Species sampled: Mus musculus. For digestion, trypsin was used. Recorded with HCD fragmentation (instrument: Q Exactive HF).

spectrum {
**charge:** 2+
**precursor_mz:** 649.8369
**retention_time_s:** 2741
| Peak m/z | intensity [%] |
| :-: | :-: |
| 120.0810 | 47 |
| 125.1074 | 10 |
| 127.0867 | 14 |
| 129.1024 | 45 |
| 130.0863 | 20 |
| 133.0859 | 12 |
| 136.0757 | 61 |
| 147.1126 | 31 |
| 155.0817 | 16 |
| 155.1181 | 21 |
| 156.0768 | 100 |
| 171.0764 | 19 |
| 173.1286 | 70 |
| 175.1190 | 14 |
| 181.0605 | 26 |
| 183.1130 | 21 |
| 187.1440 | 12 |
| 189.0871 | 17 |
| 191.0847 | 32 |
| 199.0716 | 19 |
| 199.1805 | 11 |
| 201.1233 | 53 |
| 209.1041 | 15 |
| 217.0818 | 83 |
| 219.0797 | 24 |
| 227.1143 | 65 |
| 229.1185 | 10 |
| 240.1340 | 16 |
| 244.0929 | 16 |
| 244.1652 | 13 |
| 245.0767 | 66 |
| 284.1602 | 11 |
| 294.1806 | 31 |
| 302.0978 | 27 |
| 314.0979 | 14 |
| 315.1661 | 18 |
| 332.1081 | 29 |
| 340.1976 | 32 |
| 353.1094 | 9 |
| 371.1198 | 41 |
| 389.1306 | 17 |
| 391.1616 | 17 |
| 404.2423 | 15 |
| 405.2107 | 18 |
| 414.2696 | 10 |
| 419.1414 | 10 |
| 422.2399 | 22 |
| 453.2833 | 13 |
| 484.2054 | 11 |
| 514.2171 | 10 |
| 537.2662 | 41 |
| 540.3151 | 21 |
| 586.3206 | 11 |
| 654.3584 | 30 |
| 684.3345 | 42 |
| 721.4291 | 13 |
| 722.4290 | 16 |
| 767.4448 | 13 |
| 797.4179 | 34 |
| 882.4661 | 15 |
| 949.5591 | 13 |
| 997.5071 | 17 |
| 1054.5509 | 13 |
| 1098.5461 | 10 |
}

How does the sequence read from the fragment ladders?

Charge 2+ and m/z 649.8369 put the neutral mass of the precursor at 1297.659 Da.

In the y series, reading runs from the C-terminus and begins at water plus a proton (19.018):
y1 156.0768: +137.0590 = H
y2 227.1143: +71.0375 = A
y3 340.1976: +113.0833 = L/I
y4 453.2833: +113.0857 = L/I
y5 540.3151: +87.0318 = S
y6 654.3584: +114.0433 = N
y7 767.4448: +113.0864 = L/I
y8 882.4661: +115.0213 = D
y9 997.5071: +115.0410 = D
y10 1098.5461: +101.0390 = T
How far from the last y ion to MH+? 200.12 = tentatively L/I + S, or T + V, order unknown

Putting the steps together: [gap 200.12]TDDLNSLLAH. This is not a full sequence. L stands for leucine or isoleucine, which have the same mass.

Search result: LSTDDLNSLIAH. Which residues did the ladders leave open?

LS accounts for the 200.12 gap (calc. 200.116).
The whole peptide comes to 1297.651 Da, against 1297.659 measured.

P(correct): 0.90
Annotated peaks:
156.0768: y1
227.1143: y2
340.1976: y3
453.2833: y4
540.3151: y5
654.3584: y6
767.4448: y7
882.4661: y8
997.5071: y9
1098.5461: y10
201.1233: b2
209.1041: y2-H2O
183.1130: b2-H2O
284.1602: b3-H2O
514.2171: b5-H2O
1054.5509: b10-H2O
173.1286: a2
314.0979: int. TDD-H2O
315.1661: int. LNS
332.1081: int. TDD
419.1414: int. STDD